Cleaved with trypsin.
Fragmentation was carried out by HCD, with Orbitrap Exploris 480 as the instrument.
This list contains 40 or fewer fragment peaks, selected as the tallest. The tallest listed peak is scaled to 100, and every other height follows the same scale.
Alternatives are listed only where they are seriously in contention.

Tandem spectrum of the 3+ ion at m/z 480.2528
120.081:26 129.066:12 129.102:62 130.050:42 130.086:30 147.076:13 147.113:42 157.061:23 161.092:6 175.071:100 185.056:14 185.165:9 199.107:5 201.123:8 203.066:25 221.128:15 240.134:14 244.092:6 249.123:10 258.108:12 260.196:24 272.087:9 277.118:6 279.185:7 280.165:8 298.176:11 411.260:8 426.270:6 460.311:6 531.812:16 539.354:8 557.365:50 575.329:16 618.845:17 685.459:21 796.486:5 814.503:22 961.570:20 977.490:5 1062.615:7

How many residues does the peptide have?
A total of 13 residues.

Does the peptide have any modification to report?
Modifications to report: none.

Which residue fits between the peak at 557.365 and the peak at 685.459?
Observed difference: 128.094. Matching residue: lysine (K). Residue mass: 128.095.

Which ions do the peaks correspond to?
imm F 120.081
y1-18 129.102
y1-17 130.086
y1 147.113
a2 175.071
b2-18 185.056
internal PT 199.107
internal TV 201.123
b2 203.066
internal TF-28 221.128
internal TF 249.123
y2 260.196
b3-18 272.087
internal FE 277.118
y5^2+ 279.185
internal PTV-18 280.165
internal PTV 298.176
internal PTVL 411.260
internal KPTV 426.270
y4 460.311
y9^2+ 531.812
y5-18 539.354
y5 557.365
y10^2+ 575.329
y11^2+ 618.845
y6 685.459
y7-18 796.486
y7 814.503
y8 961.570
y9 1062.615

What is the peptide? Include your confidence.
DSSSTFEKPTVLK
Posterior probability: 99%

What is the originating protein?
Eukaryotic translation initiation factor 4 gamma 2 (AXG93_2145s1300, A0A176VZX5), residues 1491 to 1503; it is shared, with other genes numbering 1.

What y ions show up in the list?
y1, y2, y4, y5, y6, y7, y8, y9, y10 and y11.

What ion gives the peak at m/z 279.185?
Assignment for m/z 279.185: y5^2+, i.e. the last 5 residues (PTVLK), charge 2+.